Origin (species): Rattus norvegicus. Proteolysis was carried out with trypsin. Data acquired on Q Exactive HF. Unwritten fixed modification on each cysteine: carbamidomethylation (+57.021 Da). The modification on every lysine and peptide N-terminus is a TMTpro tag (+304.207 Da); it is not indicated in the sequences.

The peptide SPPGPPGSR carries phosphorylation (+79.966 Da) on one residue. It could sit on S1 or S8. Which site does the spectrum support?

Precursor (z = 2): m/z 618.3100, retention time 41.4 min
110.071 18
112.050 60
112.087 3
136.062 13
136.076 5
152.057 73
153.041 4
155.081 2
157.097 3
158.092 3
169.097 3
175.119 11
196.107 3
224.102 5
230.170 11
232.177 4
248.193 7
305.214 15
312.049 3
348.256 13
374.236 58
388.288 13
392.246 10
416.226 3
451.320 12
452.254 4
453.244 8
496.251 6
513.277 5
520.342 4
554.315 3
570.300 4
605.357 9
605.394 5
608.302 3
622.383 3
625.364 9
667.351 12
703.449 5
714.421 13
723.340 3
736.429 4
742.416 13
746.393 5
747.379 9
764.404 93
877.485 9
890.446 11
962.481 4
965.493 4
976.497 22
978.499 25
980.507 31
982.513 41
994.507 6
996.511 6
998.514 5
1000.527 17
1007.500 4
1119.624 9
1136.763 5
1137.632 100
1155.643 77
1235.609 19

Assigned site S1: S(ph)PPGPPGSR. The assignment to S1 agrees with y5 at 513.277, y7 at 667.351 and y8 at 764.404, while the assignment to S8 does not.

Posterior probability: 0.99
Peaks accounted for:
y8 764.404
prec 1235.609
tag ion 305.214
y7 667.351
y1 175.119
b4-H3PO4 625.364
y8-NH3 747.379
y5-NH3 496.251
y5 513.277
y8-H2O 746.393
y6 570.300
b4 723.340
R-NH3 immonium 112.087
y4 416.226
y1-NH3 158.092